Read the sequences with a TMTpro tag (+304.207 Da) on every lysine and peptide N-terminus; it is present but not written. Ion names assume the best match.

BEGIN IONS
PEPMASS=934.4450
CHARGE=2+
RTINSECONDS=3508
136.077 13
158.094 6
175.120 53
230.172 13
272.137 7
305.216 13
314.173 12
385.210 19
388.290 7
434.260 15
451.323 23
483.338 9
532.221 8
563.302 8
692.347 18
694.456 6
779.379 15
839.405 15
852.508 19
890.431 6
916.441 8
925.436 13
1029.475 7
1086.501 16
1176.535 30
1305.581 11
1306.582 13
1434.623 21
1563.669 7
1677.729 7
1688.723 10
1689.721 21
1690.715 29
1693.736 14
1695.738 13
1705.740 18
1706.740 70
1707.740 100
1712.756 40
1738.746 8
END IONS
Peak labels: 136.077 [imm. Y] | 158.094 [y1-NH3] | 175.120 [y1] | 272.137 [y2-NH3] | 305.216 [whole tag] | 434.260 [b1] | 563.302 [b2] | 692.347 [b3] | 779.379 [b4] | 839.405 [y8] | 925.436 [prec-H2O^2+] | 1029.475 [b6] | 1086.501 [b7] | 1176.535 [y11] | 1305.581 [y12] | 1306.582 [b9] | 1434.623 [y13]
Rank 1: EEESYSGYGSSVNR
Assignment confidence: 99%
Modified residues: only the fixed ones
Mass error: +10.6 ppm
Explained intensity: 37%
Bond coverage: 8 of 13
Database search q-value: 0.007
Neutral mass: 1866.875 Da

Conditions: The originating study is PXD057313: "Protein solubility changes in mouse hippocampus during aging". The biological source of the sample is Mus musculus. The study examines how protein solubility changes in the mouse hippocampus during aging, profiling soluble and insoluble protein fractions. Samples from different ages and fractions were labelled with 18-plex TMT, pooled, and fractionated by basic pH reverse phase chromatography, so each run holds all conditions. Experimental condition: run type: fraction series; material: hippocampus; fraction: 12. Proteins were cut into peptides with trypsin. Fragment spectra were generated by HCD and measured on Orbitrap Exploris 480.